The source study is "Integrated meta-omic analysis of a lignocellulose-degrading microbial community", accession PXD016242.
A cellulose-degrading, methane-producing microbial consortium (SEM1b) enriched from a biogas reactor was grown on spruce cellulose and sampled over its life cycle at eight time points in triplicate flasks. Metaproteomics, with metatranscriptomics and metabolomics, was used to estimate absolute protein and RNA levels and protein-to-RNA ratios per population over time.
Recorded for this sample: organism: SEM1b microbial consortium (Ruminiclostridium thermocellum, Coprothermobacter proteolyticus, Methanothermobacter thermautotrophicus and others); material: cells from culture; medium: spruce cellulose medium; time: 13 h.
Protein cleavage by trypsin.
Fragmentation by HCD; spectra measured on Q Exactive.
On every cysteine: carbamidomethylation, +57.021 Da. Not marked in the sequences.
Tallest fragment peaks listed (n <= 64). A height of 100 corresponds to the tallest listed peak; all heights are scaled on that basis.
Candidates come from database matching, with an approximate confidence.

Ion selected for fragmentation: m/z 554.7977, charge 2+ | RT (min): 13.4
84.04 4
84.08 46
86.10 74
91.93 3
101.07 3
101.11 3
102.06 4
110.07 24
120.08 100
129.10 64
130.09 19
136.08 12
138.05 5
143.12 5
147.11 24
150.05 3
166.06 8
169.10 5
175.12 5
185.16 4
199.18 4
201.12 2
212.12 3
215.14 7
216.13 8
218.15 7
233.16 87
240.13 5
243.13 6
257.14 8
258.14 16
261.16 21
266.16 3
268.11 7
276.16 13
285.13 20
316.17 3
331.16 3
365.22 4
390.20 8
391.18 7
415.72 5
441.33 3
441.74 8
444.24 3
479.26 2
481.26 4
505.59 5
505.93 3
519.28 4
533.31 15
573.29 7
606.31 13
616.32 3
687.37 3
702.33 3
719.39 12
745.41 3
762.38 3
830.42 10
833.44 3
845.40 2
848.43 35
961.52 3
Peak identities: 147.11 is y1 +K | 276.16 is y2 +E | 391.18 is y3 +D | 519.28 is y4 +K | 606.31 is y5 +S | 719.39 is y6 +L | 848.43 is y7 +E | 961.52 is y8 +I | 481.26 is y8 2+ | 261.16 is b2 +FI | 390.20 is b3 +E | 833.44 is b7 | 129.10 is y1-H2O | 130.09 is y1-NH3 | 258.14 is y2-H2O | 830.42 is y7-H2O | 415.72 is y7-H2O 2+ | 233.16 is a2 | 201.12 is int LS | 215.14 is int IE-CO | 216.13 is int SK | 243.13 is int IE | 331.16 is int SKD | 444.24 is int LSKD | 84.04 is E-H2O immonium | 84.08 is K-NH3 immonium | 86.10 is L/I immonium | 101.11 is K immonium | 102.06 is E immonium | 120.08 is F immonium
Sequence: FIELSKDEK
Confidence: 99%
Lower-ranked matches: nothing close
Mods: none | Molecular formula: C50H81N11O17 | Precursor error: -0.3 ppm | Share of listed intensity explained: 75% | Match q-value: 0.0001 | Measured neutral mass: 1107.581 Da | Order taken from the database: none